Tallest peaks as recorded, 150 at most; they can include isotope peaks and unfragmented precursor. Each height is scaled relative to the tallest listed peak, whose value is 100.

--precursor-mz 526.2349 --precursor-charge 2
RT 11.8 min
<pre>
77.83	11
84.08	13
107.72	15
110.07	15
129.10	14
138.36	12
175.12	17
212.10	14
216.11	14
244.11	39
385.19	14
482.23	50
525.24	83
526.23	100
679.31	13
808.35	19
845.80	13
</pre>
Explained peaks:
y1 +R	175.12
y5	679.31
y6 +E	808.35
b2 +GW	244.11
a2	216.11
Imm-K-NH3	84.08
Peptide: GWEC[+57.0215]TKDR
How sure: fairly confident
Could also be: none
Calculated monoisotopic mass: 1050.4553 Da | Share of listed intensity explained: 25% | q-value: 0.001 | Source protein: Autotaxin (ENPP2, Q13822) | Protein positions: 100-107 | Organism: Homo sapiens

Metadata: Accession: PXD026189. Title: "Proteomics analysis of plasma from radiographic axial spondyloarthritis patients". The sample was prepared from Homo sapiens. The sample: material: depleted plasma; treatment: adalimumab; clinical group: axial spondyloarthritis, non-responder. The enzyme used for digestion was trypsin. MS used: Q Exactive HF.